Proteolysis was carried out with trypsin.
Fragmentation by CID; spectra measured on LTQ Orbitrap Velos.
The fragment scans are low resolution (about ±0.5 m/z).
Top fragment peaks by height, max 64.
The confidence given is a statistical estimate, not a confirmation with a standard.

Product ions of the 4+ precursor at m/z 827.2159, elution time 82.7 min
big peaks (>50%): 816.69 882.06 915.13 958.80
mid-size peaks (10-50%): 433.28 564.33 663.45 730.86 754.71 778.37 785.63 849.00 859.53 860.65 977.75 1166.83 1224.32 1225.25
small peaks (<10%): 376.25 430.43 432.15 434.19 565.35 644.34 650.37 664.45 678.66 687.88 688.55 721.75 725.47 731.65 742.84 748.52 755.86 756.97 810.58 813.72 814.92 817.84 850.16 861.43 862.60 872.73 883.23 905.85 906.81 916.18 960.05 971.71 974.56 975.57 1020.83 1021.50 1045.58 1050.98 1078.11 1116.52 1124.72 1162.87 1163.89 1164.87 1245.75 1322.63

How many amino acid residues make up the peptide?
27 residues in total.

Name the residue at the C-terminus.
Lysine, i.e. K.

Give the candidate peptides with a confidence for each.
(tmt)-VTDRNITLSLVANPSHLEAADPVVMGK(tmt)
Estimated probability: 0.99

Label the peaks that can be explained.
376.25 is y1, 433.28 is y2, 564.33 is y3, 663.45 is y4, 859.53 is y6, 974.56 is y7, 1045.58 is y8, 1245.75 is y10, 756.97 is b12++, 730.86 is b18+++, 754.71 is b19+++, 1166.83 is b20++, 778.37 is b20+++, 1224.32 is b21++, 816.69 is b21+++, 849.00 is b22+++, 882.06 is b23+++, 915.13 is b24+++, 958.80 is b25+++, 977.75 is b26+++, 1124.72 is b8-H2O, 434.19 is y2 isotope, 565.35 is y3 isotope, 664.45 is y4 isotope, 975.57 is y7 isotope

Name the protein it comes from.
2-oxoglutarate dehydrogenase complex component E1 (Ogdh, Q60597), residues 361 to 387.

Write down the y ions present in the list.
y1, y2, y3, y4, y6, y7, y8 and y10.